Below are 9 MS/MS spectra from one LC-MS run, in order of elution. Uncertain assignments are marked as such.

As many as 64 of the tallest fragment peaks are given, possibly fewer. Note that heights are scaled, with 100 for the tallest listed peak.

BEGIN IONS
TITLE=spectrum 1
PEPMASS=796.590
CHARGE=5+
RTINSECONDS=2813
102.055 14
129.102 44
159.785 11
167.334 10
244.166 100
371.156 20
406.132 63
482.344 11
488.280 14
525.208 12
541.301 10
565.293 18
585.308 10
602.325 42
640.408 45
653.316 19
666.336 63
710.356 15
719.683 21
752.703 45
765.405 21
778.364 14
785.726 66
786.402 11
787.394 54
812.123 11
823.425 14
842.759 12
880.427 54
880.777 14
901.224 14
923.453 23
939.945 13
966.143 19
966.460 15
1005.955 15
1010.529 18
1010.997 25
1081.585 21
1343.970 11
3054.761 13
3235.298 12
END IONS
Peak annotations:
565.293 → y5
666.336 → y6
765.405 → y7
880.427 → y8
1010.997 → b18++
842.759 → b23+++
880.777 → b25+++
923.453 → b26+++
966.460 → b27+++
102.055 → Imm-E
Peptide: TFRTERPVN[+0.9840]SAALSPNYDHVVLGGGQEAMDVTTTSTR
Chance of being right: 0.45
Alternatives: TFRTERPVNSAALSPN[+0.9840]YDHVVLGGGQEAMDVTTTSTR - 0.30
The fragments leave the site open.
Neutral mass: 3977.914 Da

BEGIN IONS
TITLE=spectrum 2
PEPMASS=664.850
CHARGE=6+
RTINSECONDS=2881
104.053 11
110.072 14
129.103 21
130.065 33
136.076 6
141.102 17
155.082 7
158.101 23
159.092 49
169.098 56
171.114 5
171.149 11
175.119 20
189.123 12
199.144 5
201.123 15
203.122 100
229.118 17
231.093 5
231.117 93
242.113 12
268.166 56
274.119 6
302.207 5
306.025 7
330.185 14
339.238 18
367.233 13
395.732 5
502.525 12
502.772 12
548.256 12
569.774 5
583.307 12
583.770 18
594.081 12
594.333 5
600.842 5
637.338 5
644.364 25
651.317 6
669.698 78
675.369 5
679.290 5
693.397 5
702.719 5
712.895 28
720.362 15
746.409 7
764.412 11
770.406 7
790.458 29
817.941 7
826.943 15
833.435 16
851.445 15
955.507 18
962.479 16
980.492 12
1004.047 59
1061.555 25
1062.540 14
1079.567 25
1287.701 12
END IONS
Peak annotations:
175.119 → y1
693.397 → y5
790.458 → y6
395.732 → y6++
1287.701 → y11
644.364 → y11++
712.895 → y12++
770.406 → y13++
826.943 → y14++
955.507 → y17++
637.338 → y17+++
1004.047 → y18++
669.698 → y18+++
702.719 → y19+++
651.317 → b6
764.412 → b7
548.256 → b10++
583.770 → b11++
817.941 → y14-H2O++
242.113 → internal PGS
268.166 → internal PAV
367.233 → internal PAVV
583.307 → internal PGSLID
110.072 → Imm-H
136.076 → Imm-Y
159.092 → Imm-W
Peptide: INNAHTIGC[+57.0215]NAVSWAPAVVPGSLIDHPSGQKPNYIKR at M+2
Chance of being right: 0.90
Alternatives: none
Elemental formula: C176H277N53O51S | Source protein: Protein SEC13 homolog (SEC13, P55735) | Neutral mass: 3983.056 Da (M+2 peak)

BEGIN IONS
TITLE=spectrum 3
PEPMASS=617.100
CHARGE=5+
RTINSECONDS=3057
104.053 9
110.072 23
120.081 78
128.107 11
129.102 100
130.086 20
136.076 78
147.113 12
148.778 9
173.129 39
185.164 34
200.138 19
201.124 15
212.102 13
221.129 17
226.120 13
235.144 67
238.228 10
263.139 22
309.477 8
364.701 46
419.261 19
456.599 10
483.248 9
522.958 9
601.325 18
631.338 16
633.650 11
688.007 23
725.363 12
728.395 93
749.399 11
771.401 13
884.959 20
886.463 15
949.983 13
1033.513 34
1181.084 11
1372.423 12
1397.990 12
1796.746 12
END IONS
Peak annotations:
147.113 → y1
419.261 → y4
631.338 → y6
728.395 → y7
364.701 → y7++
884.959 → y16++
263.139 → b2
129.102 → y1-H2O
130.086 → y1-NH3
235.144 → a2
212.102 → internal PN
104.053 → Imm-M
110.072 → Imm-H
120.081 → Imm-F
136.076 → Imm-Y
Peptide: YVEC[+57.0215]FTGPNIMAMHTMLIN[+0.9840]KPPDSGKK at M+1
Chance of being right: 0.35
Alternatives: YVEC[+57.0215]FTGPN[+0.9840]IMAMHTMLINKPPDSGKK at M+1 - 0.35; YVEC[+57.0215]FTGPNIMAMHTMLINKPPDSGKK at M+2 - 0.20
The extra dalton could be deamidation or an isotope peak.
Source protein: Phytanoyl-CoA dioxygenase, peroxisomal (PHYH, O14832) | Neutral mass: 3080.464 Da (M+1 peak)

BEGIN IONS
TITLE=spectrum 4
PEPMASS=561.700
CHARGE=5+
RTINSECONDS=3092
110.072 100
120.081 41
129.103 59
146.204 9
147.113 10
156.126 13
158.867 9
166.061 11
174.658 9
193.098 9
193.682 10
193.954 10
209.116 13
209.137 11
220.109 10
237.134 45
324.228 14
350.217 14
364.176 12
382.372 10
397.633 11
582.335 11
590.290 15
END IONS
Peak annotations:
147.113 → y1
590.290 → y6
364.176 → y7++
582.335 → y11++
237.134 → b2
350.217 → b3
129.103 → y1-H2O
209.137 → a2
324.228 → internal PLL
110.072 → Imm-H
120.081 → Imm-F
Peptide: VHLVMEKGDTVFFHPLLIHGSGQNK at M+1
Chance of being right: 0.90
Alternatives: none
Elemental formula: C128H199N35O34S | Source protein: Phytanoyl-CoA dioxygenase, peroxisomal (PHYH, O14832) | Neutral mass: 2803.464 Da (M+1 peak)

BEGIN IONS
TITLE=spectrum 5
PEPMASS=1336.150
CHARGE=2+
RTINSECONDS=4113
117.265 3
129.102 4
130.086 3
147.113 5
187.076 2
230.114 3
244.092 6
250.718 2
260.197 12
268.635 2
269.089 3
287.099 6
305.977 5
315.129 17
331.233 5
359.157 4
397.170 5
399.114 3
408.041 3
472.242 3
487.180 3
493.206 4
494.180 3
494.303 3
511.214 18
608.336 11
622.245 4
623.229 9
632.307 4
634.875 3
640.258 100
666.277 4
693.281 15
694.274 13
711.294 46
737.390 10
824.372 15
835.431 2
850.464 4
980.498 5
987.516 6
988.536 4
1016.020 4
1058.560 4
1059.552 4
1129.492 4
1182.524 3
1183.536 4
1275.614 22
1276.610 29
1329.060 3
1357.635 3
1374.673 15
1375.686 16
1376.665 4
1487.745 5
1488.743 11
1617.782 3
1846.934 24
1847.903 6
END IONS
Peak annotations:
147.113 → y1
260.197 → y2
1487.745 → y13
1847.903 → y16
694.274 → b5
1182.524 → b9
129.102 → y1-H2O
130.086 → y1-NH3
1183.536 → b9 M+1
1488.743 → y13 M+1
Peptide: C[+57.0215]YLEQKTVC[+57.0215]GENLPPLTYDQLK at M+2
Chance of being right: 0.45
Alternatives: NDIASHPPVEGSYAPRRGEFC[+57.0215]IAK - 0.15
More than one sequence is compatible with the scan.
Neutral mass: 2670.285 Da (M+2 peak)

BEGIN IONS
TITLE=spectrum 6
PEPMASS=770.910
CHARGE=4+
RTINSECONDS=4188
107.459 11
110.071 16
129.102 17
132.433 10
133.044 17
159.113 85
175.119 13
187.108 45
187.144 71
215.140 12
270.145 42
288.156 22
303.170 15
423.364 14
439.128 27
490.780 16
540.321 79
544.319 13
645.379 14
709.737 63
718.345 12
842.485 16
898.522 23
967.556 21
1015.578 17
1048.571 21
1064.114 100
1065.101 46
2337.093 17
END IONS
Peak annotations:
175.119 → y1
490.780 → y8++
540.321 → y9++
898.522 → y15++
1015.578 → y17++
1064.114 → y18++
709.737 → y18+++
187.108 → b2
288.156 → b3
645.379 → y11-H2O++
270.145 → b3-H2O
159.113 → a2
187.144 → internal TI-CO
215.140 → internal TI
439.128 → internal C[+57.0215]DY
110.071 → Imm-H
133.044 → Imm-C(cam)
Peptide: SVTIC[+57.0215]DYLPPHLVIYIDVPVPEVQRR at M+2
Chance of being right: 0.90
Alternatives: none
Elemental formula: C141H224N36O39S | Source protein: NADH dehydrogenase [ubiquinone] 1 alpha subcomplex subunit 10, mitochondrial (NDUFA10, O95299) | Neutral mass: 3079.611 Da (M+2 peak)

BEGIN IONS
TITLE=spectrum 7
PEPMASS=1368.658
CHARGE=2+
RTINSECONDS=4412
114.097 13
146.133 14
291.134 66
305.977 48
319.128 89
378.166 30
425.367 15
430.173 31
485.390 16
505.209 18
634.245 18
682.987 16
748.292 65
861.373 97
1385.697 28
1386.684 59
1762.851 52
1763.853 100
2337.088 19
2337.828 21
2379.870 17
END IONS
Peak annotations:
378.166 → y3
1762.851 → y16
319.128 → b2
505.209 → b3
634.245 → b4
748.292 → b5
861.373 → b6
291.134 → a2
430.173 → internal WEN
1763.853 → y16 M+1
Peptide: [+26.0157]-EYWENLLPASGRPFC[+57.0215]PSLSKPDF
Chance of being right: 0.40
Alternatives: none
Neutral mass: 2735.301 Da

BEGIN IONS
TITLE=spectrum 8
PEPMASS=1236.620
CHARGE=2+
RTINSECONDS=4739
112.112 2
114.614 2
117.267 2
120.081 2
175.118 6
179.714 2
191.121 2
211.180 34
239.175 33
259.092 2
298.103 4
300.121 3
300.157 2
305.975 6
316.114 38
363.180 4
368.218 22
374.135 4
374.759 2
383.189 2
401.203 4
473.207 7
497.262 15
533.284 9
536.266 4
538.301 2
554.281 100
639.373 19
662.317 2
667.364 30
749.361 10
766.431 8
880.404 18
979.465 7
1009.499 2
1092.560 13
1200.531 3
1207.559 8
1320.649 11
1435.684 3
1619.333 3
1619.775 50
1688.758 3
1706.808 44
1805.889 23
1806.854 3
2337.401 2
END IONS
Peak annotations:
175.118 → y1
363.180 → y3
533.284 → y5
662.317 → y6
749.361 → y7
880.404 → y8
979.465 → y9
1092.560 → y10
1207.559 → y11
1320.649 → y12
1435.684 → y13
1619.775 → y15
1706.808 → y16
1805.889 → y17
239.175 → b2
368.218 → b3
497.262 → b4
554.281 → b5
667.364 → b6
766.431 → b7
536.266 → b5-H2O
112.112 → a1
211.180 → a2
639.373 → a6
259.092 → internal EE
298.103 → internal EEG-H2O
300.121 → internal PSD
300.157 → internal EGI
316.114 → internal EEG
Peptide: [+26.0157]-LVEEGIVSPSDLDLVMSEGLGMR
Chance of being right: 0.90
Alternatives: none
Source protein: Lambda-crystallin homolog (CRYL1, Q9Y2S2) | Neutral mass: 2471.225 Da

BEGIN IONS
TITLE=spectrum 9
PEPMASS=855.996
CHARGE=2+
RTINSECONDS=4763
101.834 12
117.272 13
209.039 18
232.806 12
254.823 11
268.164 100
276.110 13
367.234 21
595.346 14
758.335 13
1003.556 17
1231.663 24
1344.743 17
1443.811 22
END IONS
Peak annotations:
1003.556 → y9
1231.663 → y11
1344.743 → y12
1443.811 → y13
268.164 → b2
367.234 → b3
595.346 → b5
Peptide: [+26.0157]-IQVIDISMILAEAIR
Chance of being right: 0.35
Alternatives: none
Neutral mass: 1709.977 Da

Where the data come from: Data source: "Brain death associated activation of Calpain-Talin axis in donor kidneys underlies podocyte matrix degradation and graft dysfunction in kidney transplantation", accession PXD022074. The sample was taken from Homo sapiens. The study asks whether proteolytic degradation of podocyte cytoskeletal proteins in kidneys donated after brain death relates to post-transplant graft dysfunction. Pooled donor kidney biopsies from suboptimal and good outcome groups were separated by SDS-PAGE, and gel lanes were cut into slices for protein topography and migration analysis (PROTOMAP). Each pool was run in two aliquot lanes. The digesting enzyme was trypsin. Mass spectrometer: Q Exactive HF.